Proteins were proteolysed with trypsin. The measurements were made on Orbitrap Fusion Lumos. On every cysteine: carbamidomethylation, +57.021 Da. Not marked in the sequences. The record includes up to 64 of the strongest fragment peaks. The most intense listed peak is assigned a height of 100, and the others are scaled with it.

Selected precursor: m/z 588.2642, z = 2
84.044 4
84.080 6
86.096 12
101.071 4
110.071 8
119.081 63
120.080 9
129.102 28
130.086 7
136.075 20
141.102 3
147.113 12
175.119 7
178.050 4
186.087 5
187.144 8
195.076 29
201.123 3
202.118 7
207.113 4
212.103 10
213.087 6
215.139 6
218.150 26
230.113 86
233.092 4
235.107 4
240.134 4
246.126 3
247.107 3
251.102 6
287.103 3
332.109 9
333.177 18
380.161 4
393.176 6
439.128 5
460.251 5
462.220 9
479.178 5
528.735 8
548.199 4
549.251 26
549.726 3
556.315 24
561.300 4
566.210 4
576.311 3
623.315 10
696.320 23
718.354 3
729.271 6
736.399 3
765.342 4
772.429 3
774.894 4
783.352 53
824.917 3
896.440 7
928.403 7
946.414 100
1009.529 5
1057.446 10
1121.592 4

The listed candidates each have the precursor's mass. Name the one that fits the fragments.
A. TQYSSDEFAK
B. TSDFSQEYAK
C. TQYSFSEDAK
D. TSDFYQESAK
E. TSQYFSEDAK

C - TQYSFSEDAK.

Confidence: firm
Fragment annotation: Imm-E-H2O (84.04) | Imm-K-NH3 (84.08) | Imm-Q (101.07) | Imm-F (120.08) | y1-H2O (129.10) | y1-NH3 (130.09) | Imm-Y (136.08) | y1 (147.11) | y2-NH3 (201.12) | a2 (202.12) | internal SF-CO (207.11) | b2-H2O (212.10) | b2-NH3 (213.09) | y2 (218.15) | b2 (230.11) | internal YS-H2O (233.09) | internal SF (235.11) | internal YS (251.10) | internal SED (332.11) | y3 (333.18) | b3 (393.18) | y4 (462.22) | internal FSED (479.18) | y9-H2O²⁺ (528.74) | y5 (549.25) | y6 (696.32) | y7-H2O (765.34) | y7 (783.35) | y8-H2O (928.40) | y8 (946.41) | y9-NH3 (1057.45)
Probable co-eluting peptide: YDCIYGGAQK/2 at m/z 587.76, with b3 (439.13) | y5 (460.25) | y6 (623.32) | y7 (736.40)